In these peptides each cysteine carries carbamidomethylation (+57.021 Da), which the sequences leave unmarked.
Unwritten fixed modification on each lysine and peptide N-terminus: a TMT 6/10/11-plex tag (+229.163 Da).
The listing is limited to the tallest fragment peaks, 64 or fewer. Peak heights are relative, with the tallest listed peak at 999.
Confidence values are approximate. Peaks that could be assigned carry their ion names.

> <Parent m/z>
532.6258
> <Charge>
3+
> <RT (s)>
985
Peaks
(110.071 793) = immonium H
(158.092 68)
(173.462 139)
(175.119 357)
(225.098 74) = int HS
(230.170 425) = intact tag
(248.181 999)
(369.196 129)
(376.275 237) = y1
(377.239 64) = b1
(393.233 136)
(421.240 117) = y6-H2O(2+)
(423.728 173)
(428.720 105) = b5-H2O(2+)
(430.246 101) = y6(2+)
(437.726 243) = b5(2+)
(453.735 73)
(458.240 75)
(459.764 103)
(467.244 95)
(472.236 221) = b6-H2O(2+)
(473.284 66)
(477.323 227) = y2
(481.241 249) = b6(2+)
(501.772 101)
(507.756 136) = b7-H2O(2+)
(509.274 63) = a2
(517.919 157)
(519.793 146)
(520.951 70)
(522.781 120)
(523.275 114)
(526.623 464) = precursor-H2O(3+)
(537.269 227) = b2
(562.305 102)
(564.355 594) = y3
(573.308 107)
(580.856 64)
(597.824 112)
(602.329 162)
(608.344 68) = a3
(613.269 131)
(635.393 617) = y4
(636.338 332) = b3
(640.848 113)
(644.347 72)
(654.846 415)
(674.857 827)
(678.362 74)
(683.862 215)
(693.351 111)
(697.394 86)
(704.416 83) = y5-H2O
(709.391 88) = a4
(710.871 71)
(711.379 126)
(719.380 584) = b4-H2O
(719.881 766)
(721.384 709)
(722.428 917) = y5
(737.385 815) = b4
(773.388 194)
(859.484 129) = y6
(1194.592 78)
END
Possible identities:
- FCVTHSASTK (0.99)
Modified residues: only the fixed ones
Formula: C64[13C]8H116N16[15N]2O20S
Error: +0.8 ppm
Share of listed intensity explained: 51%
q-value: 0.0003
Taxon: Homo sapiens
Precursor neutral mass: 1594.856 Da

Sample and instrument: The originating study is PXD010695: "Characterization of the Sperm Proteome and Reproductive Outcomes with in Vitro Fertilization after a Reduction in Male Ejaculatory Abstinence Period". Organism: Homo sapiens. The sample: material: sperm from semen; clinical group: normal. The protein sample was treated with trypsin for digestion. The instrument in this experiment was Orbitrap Fusion; ions were fragmented by HCD.